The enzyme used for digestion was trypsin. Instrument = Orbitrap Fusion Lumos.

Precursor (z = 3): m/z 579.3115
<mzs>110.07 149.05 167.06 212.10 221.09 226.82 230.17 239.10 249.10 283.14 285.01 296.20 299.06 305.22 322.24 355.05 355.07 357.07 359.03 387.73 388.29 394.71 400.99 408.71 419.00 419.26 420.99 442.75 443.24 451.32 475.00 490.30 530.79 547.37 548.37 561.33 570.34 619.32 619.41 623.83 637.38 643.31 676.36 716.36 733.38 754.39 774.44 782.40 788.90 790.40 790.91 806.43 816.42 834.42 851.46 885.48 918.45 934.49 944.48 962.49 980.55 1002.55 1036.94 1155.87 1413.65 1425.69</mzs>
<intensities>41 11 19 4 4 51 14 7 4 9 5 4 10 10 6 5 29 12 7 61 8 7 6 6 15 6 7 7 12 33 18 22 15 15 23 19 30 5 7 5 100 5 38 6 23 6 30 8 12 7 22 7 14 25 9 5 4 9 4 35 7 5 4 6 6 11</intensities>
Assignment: (tmtpro)-NAADGTQHGEK(tmtpro) - 99%
Share of listed intensity explained: 54% | Cleavages seen: 9 of 10 | Precursor neutral mass: 1734.913 Da | Order not shown by the fragments: G9-E10
Explained peaks:
451.32  y1
637.38  y3
774.44  y4
387.73  y4^2+
530.79  y7^2+
623.83  y9^2+
419.26  b1
490.30  b2
561.33  b3
676.36  b4
733.38  b5
834.42  b6
962.49  b7
643.31  b10^2+
885.48  y5-NH3
442.75  y5-H2O^2+
443.24  y5-NH3^2+
716.36  b5-NH3
816.42  b6-H2O
944.48  b7-H2O
806.43  a6
934.49  a7
110.07  Imm-H
305.22  whole tag